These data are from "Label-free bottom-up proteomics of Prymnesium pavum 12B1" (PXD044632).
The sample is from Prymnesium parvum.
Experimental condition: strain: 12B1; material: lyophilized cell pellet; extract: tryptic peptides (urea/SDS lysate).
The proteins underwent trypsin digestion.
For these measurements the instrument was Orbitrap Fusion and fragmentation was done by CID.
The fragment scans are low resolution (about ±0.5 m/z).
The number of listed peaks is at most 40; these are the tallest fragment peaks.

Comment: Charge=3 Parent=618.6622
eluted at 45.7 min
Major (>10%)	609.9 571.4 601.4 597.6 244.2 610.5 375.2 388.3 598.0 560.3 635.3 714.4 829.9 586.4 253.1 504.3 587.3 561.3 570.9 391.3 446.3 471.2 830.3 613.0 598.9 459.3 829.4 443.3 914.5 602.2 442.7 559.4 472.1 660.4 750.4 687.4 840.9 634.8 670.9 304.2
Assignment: LTQTAAQAQGPQVTAVNR [90%]
PTMs: none
Calculated mass: 1852.9755 Da
Precursor error: -5.8 ppm
Intensity explained: 24%
Protein: cGMP-dependent protein kinase (AB1Y20_020340, A0AB34JUU7)
Species: Prymnesium parvum
Neutral mass: 1852.965 Da
Order taken from the database: L1-A6, A8-Q9, G10-V13, V16-R18
Annotated peaks:
388.3,y3+
459.3,y4+
471.2,y9++
560.3,y5+
570.9,y11++
586.4,b6+
613.0,p-H2O+++
635.3,y12++
714.4,b7+